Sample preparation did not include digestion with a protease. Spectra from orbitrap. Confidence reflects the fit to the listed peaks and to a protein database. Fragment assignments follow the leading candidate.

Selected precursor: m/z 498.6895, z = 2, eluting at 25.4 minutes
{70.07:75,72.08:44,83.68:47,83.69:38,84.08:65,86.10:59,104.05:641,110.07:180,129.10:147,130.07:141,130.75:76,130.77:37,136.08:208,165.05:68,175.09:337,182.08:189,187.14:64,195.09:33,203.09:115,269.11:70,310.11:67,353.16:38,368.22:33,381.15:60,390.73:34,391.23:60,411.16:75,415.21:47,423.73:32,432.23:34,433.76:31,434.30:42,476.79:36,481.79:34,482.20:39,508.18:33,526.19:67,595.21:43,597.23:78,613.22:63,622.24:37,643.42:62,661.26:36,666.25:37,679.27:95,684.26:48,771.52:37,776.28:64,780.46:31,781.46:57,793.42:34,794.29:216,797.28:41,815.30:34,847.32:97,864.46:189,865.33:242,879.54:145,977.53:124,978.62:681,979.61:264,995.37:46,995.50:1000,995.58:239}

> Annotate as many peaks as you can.
104.05 Imm-M; 110.07 Imm-H; 136.08 Imm-Y; 175.09 a2; 182.08 y1; 203.09 b2; 269.11 y2; 310.11 internal DGH; 381.15 internal ADGH; 411.16 internal DGHT; 622.24 y5; 661.26 y6-H2O; 679.27 y6; 776.28 y7-H2O; 794.29 y7; 797.28 b8-H2O; 815.30 b8; 847.32 y8-H2O; 865.33 y8

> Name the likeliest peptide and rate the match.
MADGHTDSY
Estimated confidence: 99%
Other contenders: none in contention

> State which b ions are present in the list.
b2 and b8.

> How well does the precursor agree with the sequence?
Since the calculated m/z is 498.6900, the error works out to -1.0 ppm.